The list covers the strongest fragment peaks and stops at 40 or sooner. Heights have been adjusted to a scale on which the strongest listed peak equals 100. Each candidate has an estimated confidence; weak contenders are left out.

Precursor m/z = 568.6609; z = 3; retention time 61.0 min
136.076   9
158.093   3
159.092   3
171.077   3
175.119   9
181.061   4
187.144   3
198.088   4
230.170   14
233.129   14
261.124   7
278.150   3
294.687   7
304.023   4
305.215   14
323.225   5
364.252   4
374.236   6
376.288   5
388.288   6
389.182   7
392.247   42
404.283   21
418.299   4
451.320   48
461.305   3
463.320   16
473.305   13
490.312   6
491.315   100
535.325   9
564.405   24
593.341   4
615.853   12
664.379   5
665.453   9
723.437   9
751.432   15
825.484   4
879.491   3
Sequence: (tmtpro)-SVPYQC(cam)TLK(tmtpro)
Estimated probability: 0.99
Mods: a TMTpro tag on the N-terminus, carbamidomethylation on C6 and a TMTpro tag on K9 | Formula: C64[13C]14H128N14[15N]4O21S | Theoretical neutral mass: 1702.9573 Da | Matched intensity: 71% | Bond coverage: 7 of 8 | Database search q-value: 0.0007 | Source protein: Sarcosine dehydrogenase, mitochondrial (Sardh, Q64380) | Location: 39-47 | Species: Rattus norvegicus | Measured neutral mass: 1702.961 Da
Ions assigned:
| m/z | ion |
|---|---|
| 451.320 | y1 |
| 564.405 | y2 |
| 665.453 | y3 |
| 825.484 | y4 |
| 392.247 | b1 |
| 491.315 | b2 |
| 751.432 | b4 |
| 879.491 | b5 |
| 473.305 | b2-H2O |
| 364.252 | a1 |
| 463.320 | a2 |
| 723.437 | a4 |
| 233.129 | PY-CO internal |
| 261.124 | PY internal |
| 389.182 | PYQ internal |
| 136.076 | Imm-Y |
| 305.215 | intact tag |

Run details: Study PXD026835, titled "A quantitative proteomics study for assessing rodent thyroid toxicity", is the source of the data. Sample source (organism): Rattus norvegicus. Recorded for this sample: strain: Wistar (RjHan:WI), male; material: liver; fraction: 1. The protease here was trypsin. Recorded with HCD fragmentation (instrument: Q Exactive HF).